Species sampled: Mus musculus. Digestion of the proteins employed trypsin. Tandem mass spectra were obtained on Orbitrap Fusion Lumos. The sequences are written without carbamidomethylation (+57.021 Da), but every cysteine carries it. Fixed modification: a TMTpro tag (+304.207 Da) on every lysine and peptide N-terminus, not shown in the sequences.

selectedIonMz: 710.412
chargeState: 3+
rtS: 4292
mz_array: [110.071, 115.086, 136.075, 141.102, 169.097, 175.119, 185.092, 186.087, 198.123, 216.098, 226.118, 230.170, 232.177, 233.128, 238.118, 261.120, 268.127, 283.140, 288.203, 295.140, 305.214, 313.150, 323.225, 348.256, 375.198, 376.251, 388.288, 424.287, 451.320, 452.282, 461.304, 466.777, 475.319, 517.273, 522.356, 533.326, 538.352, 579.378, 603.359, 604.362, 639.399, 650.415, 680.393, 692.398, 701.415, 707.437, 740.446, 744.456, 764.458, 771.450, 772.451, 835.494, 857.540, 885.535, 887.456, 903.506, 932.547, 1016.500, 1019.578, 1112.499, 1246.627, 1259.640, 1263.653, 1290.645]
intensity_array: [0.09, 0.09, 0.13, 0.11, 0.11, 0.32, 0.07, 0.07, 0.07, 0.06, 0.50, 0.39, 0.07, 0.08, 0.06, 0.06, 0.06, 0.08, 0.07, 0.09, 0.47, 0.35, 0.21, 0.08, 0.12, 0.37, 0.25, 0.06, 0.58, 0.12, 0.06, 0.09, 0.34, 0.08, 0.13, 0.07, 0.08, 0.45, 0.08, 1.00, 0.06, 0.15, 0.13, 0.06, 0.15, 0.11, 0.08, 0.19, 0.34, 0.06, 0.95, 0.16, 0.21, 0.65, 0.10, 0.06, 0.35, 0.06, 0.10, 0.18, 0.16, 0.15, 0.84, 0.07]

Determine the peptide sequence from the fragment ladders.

A neutral mass of 2128.214 Da follows from the precursor at m/z 710.412 with charge 3+.

y-ion series, C-terminus onward, starting at 19.018 (water plus a proton):
y1 451.320: +432.302 = K(+304.21)
y2 522.356: +71.036 = A
y3 579.378: +57.022 = G
y4 650.415: +71.037 = A
y5 707.437: +57.022 = G
y6 764.458: +57.021 = G
y7 835.494: +71.036 = A
y8 932.547: +97.053 = P
y9 1019.578: +87.031 = S
Between the last y ion and the whole peptide (MH+): 1109.64 = a gap that this step does not resolve

b series, N-terminal end first, starting from the mass of a proton (1.007):
b1 376.251: +375.244 = A with the terminal +304.21
b2 475.319: +99.068 = V
b3 604.362: +129.043 = E
b4 701.415: +97.053 = P
b5 772.451: +71.036 = A
b6 885.535: +113.084 = L/I

Joining the ladders at b 885.535 and y 1019.578: 225.12 = possibly P + Q

Partial sequence: AVEPAL{225.12}SPAGGAGAK. Read L as L or I.

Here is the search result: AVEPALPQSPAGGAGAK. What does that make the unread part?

225.12 Da is PQ, whose residues add up to 225.111.
Calculated mass 2128.214 Da; observed 2128.214 Da.

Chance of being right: 0.99
Explained peaks:
y1+: 451.32
y2+: 522.36
y3+: 579.38
y4+: 650.42
y5+: 707.44
y6+: 764.46
y7+: 835.49
y8+: 932.55
y8++: 466.78
y9+: 1019.58
b1+: 376.25
b2+: 475.32
b3+: 604.36
b4+: 701.42
b5+: 772.45
b6+: 885.54
a1+: 348.26
a5+: 744.46
a6+: 857.54
int(PA-CO): 141.10
int(PA): 169.10
int(SP): 185.09
int(AGG): 186.09
int(PQ-CO): 198.12
int(QS): 216.10
int(PQ): 226.12
int(PAGG): 283.14
int(PQS-H2O): 295.14
int(PQS): 313.15
tag ion: 305.21